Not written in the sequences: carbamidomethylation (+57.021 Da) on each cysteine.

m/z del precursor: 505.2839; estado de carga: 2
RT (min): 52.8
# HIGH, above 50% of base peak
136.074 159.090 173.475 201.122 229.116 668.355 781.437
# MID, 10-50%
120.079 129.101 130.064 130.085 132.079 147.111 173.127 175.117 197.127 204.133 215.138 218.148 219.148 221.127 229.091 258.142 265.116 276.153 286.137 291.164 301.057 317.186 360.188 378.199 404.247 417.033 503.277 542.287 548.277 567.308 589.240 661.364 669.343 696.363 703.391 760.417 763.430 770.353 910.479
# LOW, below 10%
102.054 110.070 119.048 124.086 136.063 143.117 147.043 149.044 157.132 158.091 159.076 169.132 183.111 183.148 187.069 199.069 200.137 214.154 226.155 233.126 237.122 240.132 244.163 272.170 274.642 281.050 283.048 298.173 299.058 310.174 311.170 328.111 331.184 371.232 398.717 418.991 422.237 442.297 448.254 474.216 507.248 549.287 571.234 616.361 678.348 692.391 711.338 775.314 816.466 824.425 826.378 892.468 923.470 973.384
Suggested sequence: VEITYLSGK - very high, 99%
Molecular formula: C46H76N10O15 | Mass error: +4.0 ppm | Intensity explained: 45% | Backbone bonds with an ion: 8 of 8 | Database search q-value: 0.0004
Explained peaks: a2 (201.122); imm. Y (136.074); b2 (229.116); y7 (781.437); y6 (668.355); y3 (291.164); y1-H2O (129.101); y8 (910.479); y5 (567.308); y7-H2O (763.430); y4 (404.247); y1 (147.111); y1-NH3 (130.085); y2 (204.133); int LSG (258.142); int ITY-H2O (360.188); int ITY (378.199); imm. E (102.054); y8-H2O (892.468); int LSG-H2O (240.132)

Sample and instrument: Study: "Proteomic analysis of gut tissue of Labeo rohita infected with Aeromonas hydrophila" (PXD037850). In terms of species, the sample is from Labeo rohita. Recorded for this sample: material: intestine tissue; treatment: vehicle (PBS injection); time: 48 hours post infection. Digestion was done with trypsin. MS2 spectra: HCD, acquired on Orbitrap Fusion.